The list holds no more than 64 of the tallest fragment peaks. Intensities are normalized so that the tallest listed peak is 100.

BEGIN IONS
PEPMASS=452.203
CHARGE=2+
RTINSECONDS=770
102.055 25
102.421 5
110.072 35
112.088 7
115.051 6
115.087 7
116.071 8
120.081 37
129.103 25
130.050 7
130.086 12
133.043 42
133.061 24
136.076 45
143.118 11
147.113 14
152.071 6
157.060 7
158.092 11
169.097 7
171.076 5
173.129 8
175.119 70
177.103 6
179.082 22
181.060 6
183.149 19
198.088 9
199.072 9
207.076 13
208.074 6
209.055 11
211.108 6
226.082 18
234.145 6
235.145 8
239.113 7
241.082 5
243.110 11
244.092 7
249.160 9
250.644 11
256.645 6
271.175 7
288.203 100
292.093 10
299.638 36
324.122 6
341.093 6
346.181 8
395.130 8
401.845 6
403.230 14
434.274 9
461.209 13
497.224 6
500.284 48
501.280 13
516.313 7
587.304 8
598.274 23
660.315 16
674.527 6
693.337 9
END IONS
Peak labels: 175.119 [y(1) +R] | 288.203 [y(2) +L] | 403.230 [y(3) +D] | 500.284 [y(4) +P] | 250.644 [y(4)^2] | 660.315 [y(5) +C(cam)] | 244.092 [b(2) +EN] | 158.092 [y(1)-17] | 271.175 [y(2)-17] | 226.082 [b(2)-18] | 102.055 [a(1)] | 112.088 [immonium R-17] | 133.043 [immonium C(cam)]
Rank 1: ENC(cam)PDLR (confidence 50%); else EC(cam)NPDLR (confidence 25%)
The peaks leave doubt about the order of one residue pair.
Observed mass: 902.391 Da

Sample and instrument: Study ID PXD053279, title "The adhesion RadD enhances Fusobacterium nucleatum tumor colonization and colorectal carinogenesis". The sample derives from Homo sapiens. The study asks which human colorectal cancer cell surface receptor binds the Fusobacterium nucleatum adhesin RadD. Biotinylated membrane proteins from wild type or radD-deleted F. nucleatum were immobilised on streptavidin resin as bait and incubated with HCT116 cell membrane proteins. The bound proteins were then identified by mass spectrometry. The sample: strain: HCT116 (prey membrane proteins); material: streptavidin pull-down eluate; genotype: radD deletion F. nucleatum bait; treatment: bait: biotinylated F. nucleatum membrane proteins. Enzyme: trypsin. Instrument and fragmentation method: Q Exactive HF, HCD.